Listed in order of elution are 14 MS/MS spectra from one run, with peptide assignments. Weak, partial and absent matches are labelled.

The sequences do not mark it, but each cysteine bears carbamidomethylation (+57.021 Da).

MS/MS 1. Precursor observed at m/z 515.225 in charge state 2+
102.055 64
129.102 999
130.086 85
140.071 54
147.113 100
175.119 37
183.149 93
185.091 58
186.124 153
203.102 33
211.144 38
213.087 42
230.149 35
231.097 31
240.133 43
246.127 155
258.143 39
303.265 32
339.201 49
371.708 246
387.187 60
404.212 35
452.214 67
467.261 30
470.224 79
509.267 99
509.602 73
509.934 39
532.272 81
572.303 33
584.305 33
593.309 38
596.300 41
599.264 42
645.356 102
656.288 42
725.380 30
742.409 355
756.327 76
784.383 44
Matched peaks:
* 246.127 = a2
* 756.327 = y6
* 102.055 = imm E
* 175.119 = y1
Ranked matches:
#1 CIEEHADR | 0.90
PTMs: only the fixed ones | Calculated monoisotopic mass: 1028.4345 Da | Source protein: Unconventional myosin-Va (MYO5A, Q9Y4I1) | Protein's organism: Homo sapiens | Stretches of unproven order: C1-I2, E3-D7
Probably mixed in: ETKEEGKPLQQEK, 3+, precursor 515.27. Ions: y1 147.113, b2 231.097, y3 404.212, y4 532.272, y5 645.356, y6 742.409

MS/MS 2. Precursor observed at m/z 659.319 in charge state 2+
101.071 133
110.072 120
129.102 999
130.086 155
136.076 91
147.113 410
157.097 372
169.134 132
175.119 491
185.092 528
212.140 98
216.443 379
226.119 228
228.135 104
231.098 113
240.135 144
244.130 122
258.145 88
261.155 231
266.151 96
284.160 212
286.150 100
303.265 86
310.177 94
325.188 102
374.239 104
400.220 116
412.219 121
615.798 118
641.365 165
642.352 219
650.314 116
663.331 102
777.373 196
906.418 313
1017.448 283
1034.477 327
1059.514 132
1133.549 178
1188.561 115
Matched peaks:
* 129.102 = y1-H2O
* 185.092 = b2
* 147.113 = y1
* 157.097 = a2
* 1034.477 = y9
* 906.418 = y8
* 1017.448 = y9-NH3
* 261.155 = y2
* 284.160 = b3
* 777.373 = y7
* 1133.549 = y10
* 130.086 = y1-NH3
* 101.071 = imm Q
* 244.130 = y2-NH3
* 412.219 = b4
* 615.798 = y11^2
* 650.314 = parent-H2O^2
* 228.135 = internal-VQ
* 374.239 = y3
* 325.188 = internal-PVQ
* 663.331 = y6
* 266.151 = b3-H2O
Ranked matches:
#1 SPVQENSSDLNK | 0.99
PTMs: none | Calculated monoisotopic mass: 1316.6208 Da | Source protein: Claudin domain-containing protein 1 (CLDND1, Q9NY35) | Protein's organism: Homo sapiens | Stretches of unproven order: S7-D9

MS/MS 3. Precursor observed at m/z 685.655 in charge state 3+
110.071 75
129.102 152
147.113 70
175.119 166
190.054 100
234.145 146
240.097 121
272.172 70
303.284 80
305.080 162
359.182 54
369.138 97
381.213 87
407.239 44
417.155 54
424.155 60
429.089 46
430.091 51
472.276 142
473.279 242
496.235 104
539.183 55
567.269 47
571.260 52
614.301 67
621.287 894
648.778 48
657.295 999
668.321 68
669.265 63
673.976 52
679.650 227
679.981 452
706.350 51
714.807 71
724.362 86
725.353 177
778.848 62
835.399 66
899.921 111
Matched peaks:
* 657.295 = y11^2
* 679.981 = parent-NH3^3
* 679.650 = parent-H2O^3
* 725.353 = b6-NH3
* 175.119 = y1
* 240.097 = b2-NH3
* 899.921 = y15^2
* 369.138 = b3-NH3
* 724.362 = b6-H2O
* 110.071 = imm H
* 714.807 = y12^2
* 835.399 = y14^2
* 778.848 = y13^2
* 648.778 = y11-NH3^2
Ranked matches:
#1 QQELKDPHCRDEMAAAR | 0.90
PTMs: only the fixed ones | Calculated monoisotopic mass: 2053.9422 Da | Source protein: Catenin alpha-2 (CTNNA2, P26232) | Protein's organism: Homo sapiens | Stretches of unproven order: P7-A16

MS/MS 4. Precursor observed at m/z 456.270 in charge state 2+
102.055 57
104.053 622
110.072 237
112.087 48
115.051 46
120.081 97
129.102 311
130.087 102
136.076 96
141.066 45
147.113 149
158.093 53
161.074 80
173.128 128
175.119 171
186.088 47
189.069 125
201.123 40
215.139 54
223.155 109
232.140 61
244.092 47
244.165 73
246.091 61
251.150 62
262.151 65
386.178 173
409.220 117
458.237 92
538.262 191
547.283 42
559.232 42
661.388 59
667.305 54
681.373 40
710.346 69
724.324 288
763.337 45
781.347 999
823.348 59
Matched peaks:
* 129.102 = y1-H2O
* 110.072 = imm H
* 147.113 = y1
* 223.155 = a2
* 130.087 = y1-NH3
* 251.150 = b2
* 661.388 = y7
Ranked matches:
#1 HIGVLGTSK | 0.90
PTMs: none | Calculated monoisotopic mass: 910.5236 Da | Source protein: Phosphorylase b kinase regulatory subunit alpha, liver isoform (PHKA2, P46019) | Protein's organism: Homo sapiens | Stretches of unproven order: H1-I2, G3-S8
Probably mixed in: MGGEEFSR, 2+, precursor 456.70. Ions: y1 175.119, b2 189.069, b3 246.091, y2 262.151, y3 409.220, y4 538.262, y5 667.305, y6 724.324, y7 781.347

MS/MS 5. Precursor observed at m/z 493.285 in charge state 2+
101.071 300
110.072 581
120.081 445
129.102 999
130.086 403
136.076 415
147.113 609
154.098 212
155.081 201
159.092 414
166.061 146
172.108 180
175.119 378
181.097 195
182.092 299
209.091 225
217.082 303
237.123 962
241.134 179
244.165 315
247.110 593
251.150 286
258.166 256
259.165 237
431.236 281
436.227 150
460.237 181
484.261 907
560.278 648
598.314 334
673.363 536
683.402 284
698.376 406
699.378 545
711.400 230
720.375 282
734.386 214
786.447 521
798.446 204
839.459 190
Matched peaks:
* 129.102 = y1-H2O
* 147.113 = y1
* 130.086 = y1-NH3
* 598.314 = b5
* 101.071 = imm Q
* 683.402 = a6
* 711.400 = b6
* 839.459 = b7
Ranked matches:
#1 RPALCIQK | 0.90
PTMs: only the fixed ones | Calculated monoisotopic mass: 984.5539 Da | Source protein: Small G protein signaling modulator 1 (SGSM1, Q2NKQ1) | Protein's organism: Homo sapiens | Stretches of unproven order: R1-C5

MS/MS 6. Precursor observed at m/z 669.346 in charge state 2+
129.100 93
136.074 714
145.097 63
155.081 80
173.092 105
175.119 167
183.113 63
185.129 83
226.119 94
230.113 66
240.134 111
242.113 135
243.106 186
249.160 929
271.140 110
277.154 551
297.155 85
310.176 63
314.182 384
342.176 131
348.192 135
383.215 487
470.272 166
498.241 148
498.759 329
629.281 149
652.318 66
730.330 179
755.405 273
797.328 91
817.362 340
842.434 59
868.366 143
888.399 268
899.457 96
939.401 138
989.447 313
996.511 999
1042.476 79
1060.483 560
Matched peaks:
* 996.511 = y10
* 314.182 = a5
* 498.759 = y10^2
* 755.405 = y7
* 175.119 = y1
* 470.272 = y4
* 242.113 = internal-PGS
* 342.176 = b5
* 271.140 = b4
* 899.457 = y9
* 226.119 = internal-GAP
* 842.434 = y8
Ranked matches:
#1 GGVGAPGSPSTPPTR | 0.99
PTMs: none | Calculated monoisotopic mass: 1336.6735 Da | Source protein: Protein phosphatase 1H (PPM1H, Q9ULR3) | Protein's organism: Homo sapiens | Stretches of unproven order: G1-G4, P9-T11, P12-T14
Probably mixed in: YLATASTMDHAR, 2+, precursor 668.82. Ions: b2 277.154, b3 348.192, y3 383.215, y4 498.241, y5 629.281, y6 730.330, y7 817.362, y8 888.399, y9 989.447, y10 1060.483

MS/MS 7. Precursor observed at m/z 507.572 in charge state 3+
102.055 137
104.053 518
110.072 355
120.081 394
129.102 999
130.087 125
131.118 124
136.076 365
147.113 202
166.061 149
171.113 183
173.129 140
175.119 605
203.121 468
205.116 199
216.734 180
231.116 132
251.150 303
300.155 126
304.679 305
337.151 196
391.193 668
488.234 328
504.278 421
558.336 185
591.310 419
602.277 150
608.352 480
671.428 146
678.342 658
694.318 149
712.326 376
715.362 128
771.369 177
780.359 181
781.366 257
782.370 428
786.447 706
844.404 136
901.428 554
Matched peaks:
* 391.193 = y3
* 678.342 = y6
* 175.119 = y1
* 104.053 = imm M
* 504.278 = y4
* 591.310 = y5
* 712.326 = b7
* 110.072 = imm H
* 251.150 = b2
* 694.318 = b7-H2O
* 102.055 = imm E
Ranked matches:
#1 IHTTSDGMSSISER | 0.99
PTMs: none | Calculated monoisotopic mass: 1519.6937 Da | Source protein: Neurobeachin (NBEA, Q8NFP9) | Protein's organism: Homo sapiens | Stretches of unproven order: I1-H2, T3-G7, S12-E13

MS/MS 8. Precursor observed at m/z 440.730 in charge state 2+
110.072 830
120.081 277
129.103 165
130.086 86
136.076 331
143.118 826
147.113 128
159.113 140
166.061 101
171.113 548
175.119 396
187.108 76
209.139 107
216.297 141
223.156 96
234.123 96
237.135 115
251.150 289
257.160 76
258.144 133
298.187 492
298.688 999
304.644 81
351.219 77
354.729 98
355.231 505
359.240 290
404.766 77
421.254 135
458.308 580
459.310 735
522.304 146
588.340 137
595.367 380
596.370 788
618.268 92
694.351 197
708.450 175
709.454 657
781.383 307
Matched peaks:
* 175.119 = y1
* 781.383 = y7
* 120.081 = imm F
* 694.351 = y6
* 522.304 = y4
* 159.113 = a2
* 187.108 = b2
Ranked matches:
#1 VSGDIFSR | 0.90
PTMs: none | Calculated monoisotopic mass: 879.4450 Da | Stretches of unproven order: G3-D4, I5-S7
Probably mixed in: AVLHVALR, 2+, precursor 439.78. Ions: b2 171.113, y3 359.240, b4 421.254, y4 458.308, y5 595.367, y6 708.450

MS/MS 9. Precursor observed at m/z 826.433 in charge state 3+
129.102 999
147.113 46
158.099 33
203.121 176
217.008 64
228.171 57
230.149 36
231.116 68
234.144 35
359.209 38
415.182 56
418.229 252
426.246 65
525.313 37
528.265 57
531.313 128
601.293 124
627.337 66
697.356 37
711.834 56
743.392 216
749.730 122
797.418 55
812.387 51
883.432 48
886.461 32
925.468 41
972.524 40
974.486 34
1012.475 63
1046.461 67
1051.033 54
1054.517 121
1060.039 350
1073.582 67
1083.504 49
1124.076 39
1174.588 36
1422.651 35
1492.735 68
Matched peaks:
* 129.102 = y1-H2O
* 1060.039 = y21^2
* 418.229 = y4
* 743.392 = y7
* 203.121 = a2
* 531.313 = y5
* 749.730 = y22^3
* 231.116 = b2
* 1492.735 = y15
* 1073.582 = y10
* 627.337 = internal-PTTDLV
* 228.171 = internal-VK
* 528.265 = internal-PTTDL
* 415.182 = internal-PTTD
* 1051.033 = y21-H2O^2
* 147.113 = y1
* 972.524 = y9
* 1124.076 = y22^2
* 359.209 = b3
* 230.149 = internal-TK
* 234.144 = y2
* 886.461 = b8
Ranked matches:
#1 MVKPTTDLVSSSSATTKPDIPSSK | 0.90
PTMs: none | Calculated monoisotopic mass: 2476.2731 Da | Source protein: Protein piccolo (PCLO, Q9Y6V0) | Protein's organism: Homo sapiens | Stretches of unproven order: M1-V2, P4-L8, S10-A14, T16-K17, P18-D19, P21-S22

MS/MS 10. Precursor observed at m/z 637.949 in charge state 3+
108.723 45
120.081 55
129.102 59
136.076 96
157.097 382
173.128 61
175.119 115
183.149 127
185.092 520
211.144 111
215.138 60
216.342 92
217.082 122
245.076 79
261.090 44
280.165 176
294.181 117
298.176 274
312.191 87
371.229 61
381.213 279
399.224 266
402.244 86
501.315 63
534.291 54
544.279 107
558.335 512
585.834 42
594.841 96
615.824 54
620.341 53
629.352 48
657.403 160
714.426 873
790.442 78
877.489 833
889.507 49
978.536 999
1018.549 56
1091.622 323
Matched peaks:
* 217.082 = a2
* 175.119 = y1
* 245.076 = b2
* 790.442 = y7
* 1018.549 = y9
* 889.507 = y8
Ranked matches:
#1 DEEEEMMEVSLDATKR | 0.90
PTMs: none | Calculated monoisotopic mass: 1910.8238 Da | Source protein: Tenascin-R (TNR, Q92752) | Protein's organism: Homo sapiens | Stretches of unproven order: D1-E2, E3-M7, S10-K15
Probably mixed in: SPLTYGVGVLNR, 2+, precursor 638.36. Ions: b2 185.092, b3 298.176, b4 399.224, y3 402.244, y4 501.315, y5 558.335, y6 657.403, y7 714.426, y8 877.489, y9 978.536, y10 1091.622

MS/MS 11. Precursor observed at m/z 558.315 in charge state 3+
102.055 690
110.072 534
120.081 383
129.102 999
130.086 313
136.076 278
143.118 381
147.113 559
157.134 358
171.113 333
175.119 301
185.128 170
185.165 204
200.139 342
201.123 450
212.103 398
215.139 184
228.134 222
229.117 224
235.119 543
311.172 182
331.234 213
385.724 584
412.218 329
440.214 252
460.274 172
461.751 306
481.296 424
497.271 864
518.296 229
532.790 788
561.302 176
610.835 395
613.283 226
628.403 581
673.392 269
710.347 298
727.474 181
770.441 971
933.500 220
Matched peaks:
* 129.102 = y1-H2O
* 102.055 = imm E
* 628.403 = y6
* 147.113 = y1
* 110.072 = imm H
* 481.296 = y9^2
* 130.086 = y1-NH3
* 727.474 = y7
Ranked matches:
#1 VPTGLEDPHVPASLLK | 0.90
PTMs: none | Calculated monoisotopic mass: 1671.9196 Da | Source protein: Rho GTPase-activating protein 39 (ARHGAP39, Q9C0H5) | Protein's organism: Homo sapiens | Stretches of unproven order: V1-D7, P8-H9, P11-L15

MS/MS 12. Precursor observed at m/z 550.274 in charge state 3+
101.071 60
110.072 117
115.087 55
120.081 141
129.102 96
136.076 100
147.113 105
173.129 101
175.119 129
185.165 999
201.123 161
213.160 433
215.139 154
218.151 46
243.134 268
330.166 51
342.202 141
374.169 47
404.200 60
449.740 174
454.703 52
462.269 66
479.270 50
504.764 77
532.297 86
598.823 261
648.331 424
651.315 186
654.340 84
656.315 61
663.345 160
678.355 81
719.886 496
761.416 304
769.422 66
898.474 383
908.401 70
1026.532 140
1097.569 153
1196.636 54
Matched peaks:
* 185.165 = a2
* 213.160 = b2
* 651.315 = y5
* 120.081 = imm F
* 342.202 = b3
* 147.113 = y1
* 129.102 = y1-H2O
* 908.401 = y7
* 101.071 = imm Q
* 454.703 = y7^2
* 374.169 = internal-PEF
Ranked matches:
#1 VIEQLGTPCPEFMK | 0.90
PTMs: only the fixed ones | Calculated monoisotopic mass: 1647.8001 Da | Stretches of unproven order: V1-I2, Q4-T7, P8-C9, P10-M13

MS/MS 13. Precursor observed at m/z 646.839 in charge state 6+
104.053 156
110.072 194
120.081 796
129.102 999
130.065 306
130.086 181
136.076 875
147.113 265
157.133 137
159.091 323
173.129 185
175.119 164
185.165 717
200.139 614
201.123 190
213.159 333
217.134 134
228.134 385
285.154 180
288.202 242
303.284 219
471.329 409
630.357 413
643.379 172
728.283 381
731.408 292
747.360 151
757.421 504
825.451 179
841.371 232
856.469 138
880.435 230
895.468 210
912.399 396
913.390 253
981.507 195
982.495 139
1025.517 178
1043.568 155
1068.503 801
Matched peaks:
* 129.102 = y1-H2O
* 136.076 = imm Y
* 120.081 = imm F
* 185.165 = a2
* 757.421 = y7
* 471.329 = y4
* 213.159 = b2
* 147.113 = y1
* 110.072 = imm H
* 130.086 = y1-NH3
* 643.379 = y6
Ranked matches:
#1 IVTIHQEPFVYVKPTLSDGTCKEEFTVNGDPVKK | 0.60

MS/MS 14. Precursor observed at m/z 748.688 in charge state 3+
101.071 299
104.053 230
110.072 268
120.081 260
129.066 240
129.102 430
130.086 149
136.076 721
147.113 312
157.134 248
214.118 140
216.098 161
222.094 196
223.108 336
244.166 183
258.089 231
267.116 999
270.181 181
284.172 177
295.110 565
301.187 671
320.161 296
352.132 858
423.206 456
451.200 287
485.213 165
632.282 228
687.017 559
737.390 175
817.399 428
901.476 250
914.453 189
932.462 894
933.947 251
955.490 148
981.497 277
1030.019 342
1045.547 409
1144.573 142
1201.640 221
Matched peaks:
* 136.076 = imm Y
* 129.102 = y1-H2O
* 147.113 = y1
* 101.071 = a2
* 110.072 = imm H
* 120.081 = imm F
* 129.066 = b2
* 284.172 = y2
* 216.098 = b3
* 130.086 = y1-NH3
* 1144.573 = y9
Ranked matches:
#1 GASYSDDIYKEDFNELLHK | 0.90
PTMs: none | Calculated monoisotopic mass: 2243.0382 Da | Source protein: WD repeat-containing protein 17 (WDR17, Q8IZU2) | Protein's organism: Homo sapiens | Stretches of unproven order: G1-A2, Y4-K10, E11-L17

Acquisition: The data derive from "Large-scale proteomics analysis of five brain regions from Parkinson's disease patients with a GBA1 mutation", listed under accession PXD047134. The sample was sourced from Homo sapiens. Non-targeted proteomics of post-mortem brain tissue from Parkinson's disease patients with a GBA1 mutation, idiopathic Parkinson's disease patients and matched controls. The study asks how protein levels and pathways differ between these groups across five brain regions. Recorded for this sample: material: brain tissue; clinical group: idiopathic Parkinson's disease. Proteolysis was carried out with trypsin. Spectra were acquired by HCD fragmentation; the instrument was Q Exactive HF.